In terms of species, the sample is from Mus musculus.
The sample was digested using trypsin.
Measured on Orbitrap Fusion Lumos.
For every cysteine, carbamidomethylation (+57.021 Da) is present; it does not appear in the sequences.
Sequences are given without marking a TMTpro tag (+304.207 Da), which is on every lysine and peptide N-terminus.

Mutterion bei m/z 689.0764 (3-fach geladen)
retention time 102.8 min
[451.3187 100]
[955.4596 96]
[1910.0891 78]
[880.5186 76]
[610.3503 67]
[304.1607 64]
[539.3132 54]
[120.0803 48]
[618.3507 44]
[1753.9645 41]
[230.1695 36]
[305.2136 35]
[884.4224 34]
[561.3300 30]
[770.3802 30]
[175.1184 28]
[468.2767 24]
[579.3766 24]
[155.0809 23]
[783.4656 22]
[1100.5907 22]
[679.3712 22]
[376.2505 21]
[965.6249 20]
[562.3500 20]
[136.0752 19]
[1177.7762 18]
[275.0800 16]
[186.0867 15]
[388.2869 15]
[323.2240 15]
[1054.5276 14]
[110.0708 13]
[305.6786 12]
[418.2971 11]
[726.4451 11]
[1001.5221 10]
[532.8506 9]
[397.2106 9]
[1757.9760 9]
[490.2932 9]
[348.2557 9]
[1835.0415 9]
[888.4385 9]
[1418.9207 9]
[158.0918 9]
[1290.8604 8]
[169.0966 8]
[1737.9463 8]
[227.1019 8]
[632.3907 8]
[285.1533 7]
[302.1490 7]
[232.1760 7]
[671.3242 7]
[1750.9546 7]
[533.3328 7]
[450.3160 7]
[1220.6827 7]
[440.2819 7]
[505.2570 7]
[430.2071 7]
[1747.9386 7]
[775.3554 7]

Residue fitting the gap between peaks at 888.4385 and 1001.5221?
Gap: 113.0836 | Match: leucine or isoleucine (L/I) | Residue mass: 113.0841

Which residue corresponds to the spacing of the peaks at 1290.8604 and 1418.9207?
A difference of 128.0603 is observed; it matches glutamine (Q), residue mass 128.0586.

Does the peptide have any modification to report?
No, none.

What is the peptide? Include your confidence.
LKDVLLQVEDER
ID confidence: 99%
Runners-up: n/a

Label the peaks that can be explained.
175.1184 y1; 304.1607 y2; 775.3554 y6; 888.4385 y7; 1001.5221 y8; 1100.5907 y9; 418.2971 b1; 965.6249 b3; 532.8506 b4^2+; 1177.7762 b5; 1290.8604 b6; 1418.9207 b7; 158.0918 y1-17; 305.2136 tag ion
Probable second peptide in the scan: YAACNAVGQMATDFAPGFQK, charge 4, m/z 689.60; its peaks: 451.3187 y1; 539.3132 b2; 579.3766 y2; 610.3503 b3; 726.4451 y3; 770.3802 b4; 783.4656 y4; 880.5186 y5; 884.4224 b5; 955.4596 b6; 1054.5276 b7